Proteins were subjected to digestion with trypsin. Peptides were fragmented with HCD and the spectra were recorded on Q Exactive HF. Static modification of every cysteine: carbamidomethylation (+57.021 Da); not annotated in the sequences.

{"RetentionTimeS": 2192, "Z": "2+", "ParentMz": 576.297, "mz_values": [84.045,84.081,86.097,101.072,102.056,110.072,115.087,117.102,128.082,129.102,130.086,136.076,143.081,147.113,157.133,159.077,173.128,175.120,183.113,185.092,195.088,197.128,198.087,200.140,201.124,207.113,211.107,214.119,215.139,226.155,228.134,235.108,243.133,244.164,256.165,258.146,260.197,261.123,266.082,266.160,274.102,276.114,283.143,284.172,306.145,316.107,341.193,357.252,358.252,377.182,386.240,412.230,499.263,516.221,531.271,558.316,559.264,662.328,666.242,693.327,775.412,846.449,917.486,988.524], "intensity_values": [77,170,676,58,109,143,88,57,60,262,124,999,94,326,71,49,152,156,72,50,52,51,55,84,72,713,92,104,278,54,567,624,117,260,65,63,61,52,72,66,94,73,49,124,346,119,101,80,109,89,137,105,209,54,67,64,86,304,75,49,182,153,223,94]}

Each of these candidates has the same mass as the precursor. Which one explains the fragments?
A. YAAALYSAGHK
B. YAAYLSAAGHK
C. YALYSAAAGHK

A, i.e. YAAALYSAGHK. Matched b and y ions per candidate: 13 for A, 9 for B and 7 for C.

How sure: 99%
Fragment matches:
84.081 → Imm-K-NH3
86.097 → Imm-L/I
110.072 → Imm-H
115.087 → internal AA-CO
129.102 → y1-H2O+
130.086 → y1-NH3+
136.076 → Imm-Y
143.081 → internal AA
147.113 → y1+
159.077 → internal SA
195.088 → internal GH
207.113 → a2+
214.119 → internal AAA
235.108 → b2+
256.165 → internal AAL
266.160 → y2-H2O+
284.172 → y2+
306.145 → b3+
341.193 → y3+
377.182 → b4+
412.230 → y4+
499.263 → y5+
662.328 → y6+
775.412 → y7+
846.449 → y8+
917.486 → y9+
988.524 → y10+